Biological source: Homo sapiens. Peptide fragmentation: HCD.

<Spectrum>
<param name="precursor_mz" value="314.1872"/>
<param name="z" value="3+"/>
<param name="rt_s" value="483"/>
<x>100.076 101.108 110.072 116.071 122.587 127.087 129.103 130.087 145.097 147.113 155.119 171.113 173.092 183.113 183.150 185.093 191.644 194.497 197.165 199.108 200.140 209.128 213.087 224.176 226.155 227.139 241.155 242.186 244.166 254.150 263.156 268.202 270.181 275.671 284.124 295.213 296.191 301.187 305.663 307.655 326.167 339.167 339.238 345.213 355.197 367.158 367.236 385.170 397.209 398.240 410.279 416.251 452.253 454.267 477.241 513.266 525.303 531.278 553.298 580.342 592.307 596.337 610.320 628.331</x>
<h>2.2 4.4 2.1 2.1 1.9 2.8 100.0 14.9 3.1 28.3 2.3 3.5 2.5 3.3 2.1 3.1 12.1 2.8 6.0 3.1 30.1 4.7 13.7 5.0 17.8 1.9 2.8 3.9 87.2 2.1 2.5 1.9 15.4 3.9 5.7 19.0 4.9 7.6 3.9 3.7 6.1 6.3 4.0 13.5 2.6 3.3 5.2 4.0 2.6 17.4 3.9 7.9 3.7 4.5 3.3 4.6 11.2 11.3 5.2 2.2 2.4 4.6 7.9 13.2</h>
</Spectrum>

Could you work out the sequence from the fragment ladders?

With a charge of 3+, the precursor at m/z 314.1872 amounts to 939.540 Da as a neutral molecule.

y ions, from the C-terminus, starting at water plus a proton (19.018):
y1 147.113: +128.095 = K
y2 244.166: +97.053 = P
y3 345.213: +101.047 = T
y4 416.251: +71.038 = A
y5 531.278: +115.027 = D
y6 628.331: +97.053 = P
Last y ion to MH+: 312.22 = maybe R + R

b ladder as read from the N-terminus, with a proton (1.007) as the base:
b2 200.140: +199.133 = a gap, perhaps A + K
b4 410.279: +210.139 = a gap, perhaps L/I + P
b5 525.303: +115.024 = D
b6 596.337: +71.034 = A
Difference between MH+ less water and the last b ion: 326.20 = unidentified residues

Given the precursor mass, the b ion at 200.140 and the y ion at 628.331 break bonds that are 113.08 apart: L/I

Putting the steps together: <gap 199.133>LPDATPK. This is not a full sequence. L is written for L/I.

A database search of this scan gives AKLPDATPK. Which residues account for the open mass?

The gap of 199.133 is AK, calculated 199.132.
The peptide's calculated mass is 939.539 Da.

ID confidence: 0.99
Fragment annotation: 147.113 = y1+, 244.166 = y2+, 122.587 = y2++, 345.213 = y3+, 416.251 = y4+, 531.278 = y5+, 628.331 = y6+, 200.140 = b2+, 410.279 = b4+, 525.303 = b5+, 263.156 = b5++, 596.337 = b6+, 129.103 = y1-H2O+, 130.087 = y1-NH3+, 226.155 = y2-H2O+, 227.139 = y2-NH3+, 398.240 = y4-H2O+, 513.266 = y5-H2O+, 610.320 = y6-H2O+, 305.663 = y6-H2O++, 183.113 = b2-NH3+, 295.213 = b3-H2O+, 254.150 = b5-H2O++, 145.097 = int(AT-CO), 171.113 = int(TP-CO), 173.092 = int(AT), 185.093 = int(PD-CO), 199.108 = int(TP), 213.087 = int(PD), 242.186 = int(KL), 284.124 = int(PDA), 339.238 = int(KLP), 385.170 = int(PDAT), 397.209 = int(LPDA), 454.267 = int(KLPD), 101.108 = imm(K)